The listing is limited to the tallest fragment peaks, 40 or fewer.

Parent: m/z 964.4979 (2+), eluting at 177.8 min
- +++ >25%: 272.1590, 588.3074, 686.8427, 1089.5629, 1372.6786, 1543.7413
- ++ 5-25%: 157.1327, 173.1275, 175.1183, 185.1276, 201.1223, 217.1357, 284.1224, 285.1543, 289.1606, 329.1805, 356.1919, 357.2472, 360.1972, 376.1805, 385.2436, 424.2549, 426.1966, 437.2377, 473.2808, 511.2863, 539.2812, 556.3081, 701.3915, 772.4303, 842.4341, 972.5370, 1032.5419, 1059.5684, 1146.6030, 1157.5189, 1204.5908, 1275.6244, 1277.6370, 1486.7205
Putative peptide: SIAIGNPADGPYAIDIANR - 99%
Modified residues: none; Formula: C84H134N24O28; Calculated mass: 1926.9799 Da; Error: +0.7 ppm; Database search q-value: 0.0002; Measured neutral mass: 1926.981 Da; Order not fixed by the main ion series: S1-I2, P11-Y12
Annotation: 157.13 int(IA-CO), 173.13 a2, 175.12 y1, 185.13 int(IA), 201.12 b2, 272.16 b3, 284.12 int(PAD), 285.15 int(IGN), 289.16 y2, 356.19 int(AIGN), 357.25 a4, 360.20 y3, 385.24 b4, 424.25 b5-H2O, 473.28 y4, 539.28 b6-NH3, 556.31 b6, 588.31 y5, 686.84 y13++, 701.39 y6, 772.43 y7, 1032.54 y9, 1089.56 y10, 1204.59 y11, 1275.62 y12, 1372.68 y13, 1486.72 y14, 1543.74 y15

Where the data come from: The enzyme used for digestion was trypsin. Instrument: Q Exactive; fragmentation: HCD.